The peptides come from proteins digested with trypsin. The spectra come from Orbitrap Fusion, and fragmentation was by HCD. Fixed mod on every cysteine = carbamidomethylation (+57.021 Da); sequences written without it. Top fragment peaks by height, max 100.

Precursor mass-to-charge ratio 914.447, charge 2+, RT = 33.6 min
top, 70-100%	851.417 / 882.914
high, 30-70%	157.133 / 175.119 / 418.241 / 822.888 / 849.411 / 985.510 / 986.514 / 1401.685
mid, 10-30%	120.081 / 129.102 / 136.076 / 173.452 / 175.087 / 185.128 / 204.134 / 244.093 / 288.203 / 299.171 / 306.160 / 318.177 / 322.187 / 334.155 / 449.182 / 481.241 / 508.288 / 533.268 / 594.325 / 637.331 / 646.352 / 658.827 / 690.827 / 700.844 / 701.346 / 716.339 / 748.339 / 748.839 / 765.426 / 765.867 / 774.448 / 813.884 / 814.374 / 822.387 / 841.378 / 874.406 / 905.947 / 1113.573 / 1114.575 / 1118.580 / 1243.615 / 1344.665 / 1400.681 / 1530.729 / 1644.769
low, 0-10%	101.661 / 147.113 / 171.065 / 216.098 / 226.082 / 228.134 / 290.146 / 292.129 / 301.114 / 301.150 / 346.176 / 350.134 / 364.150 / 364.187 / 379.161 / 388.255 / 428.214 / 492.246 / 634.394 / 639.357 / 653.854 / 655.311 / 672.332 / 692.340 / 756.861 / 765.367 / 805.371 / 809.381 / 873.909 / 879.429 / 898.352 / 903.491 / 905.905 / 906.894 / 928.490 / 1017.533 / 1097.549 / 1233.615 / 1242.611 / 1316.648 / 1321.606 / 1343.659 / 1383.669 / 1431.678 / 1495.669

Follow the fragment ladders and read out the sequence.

The precursor ion (m/z 914.447, charge 2+) has a neutral mass of 1826.879 Da.

y ladder (C-terminus first), start = water + proton (19.018):
y1 175.119: +156.101 = R
y2 288.203: +113.084 = L/I
y4 508.288: +220.085 = perhaps G + Y (order unknown)
y5 637.331: +129.043 = E
y6 765.426: +128.095 = K
y7 928.490: +163.064 = Y
y8 985.510: +57.020 = G
y9 1113.573: +128.063 = Q
y10 1242.611: +129.038 = E
y11 1343.659: +101.048 = T
y12 1400.681: +57.022 = G
Mass difference, last y ion to MH+: 427.21 = an unread stretch

Beginning at a proton (1.007), read the b ions from the N-terminus:
b2 185.128: +184.121 = perhaps A + L/I (order unknown)
b3 299.171: +114.043 = N
b4 428.214: +129.043 = E

What the steps support is (184.121 Da)NEGTEQGYKE(220.085 Da)LR; they leave the rest open. Mass does not tell L from I, so L stands for either.

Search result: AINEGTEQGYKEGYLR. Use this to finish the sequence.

184.121 = AI (calculated 184.121)
220.085 = GY (calculated 220.085)
The peptide's calculated mass is 1826.880 Da.

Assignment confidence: 99%
Assigned peaks: 136.076 immonium Y, 157.133 a2, 175.119 y1, 185.128 b2, 288.203 y2, 299.171 b3, 301.114 internal-NEG, 350.134 internal-EGY, 428.214 b4, 508.288 y4, 637.331 y5, 672.332 y11^2+, 700.844 y12^2+, 765.367 y13^2+, 765.426 y6, 822.387 y14^2+, 928.490 y7, 985.510 y8, 986.514 y8 13C, 1113.573 y9, 1114.575 y9 13C, 1242.611 y10, 1343.659 y11, 1400.681 y12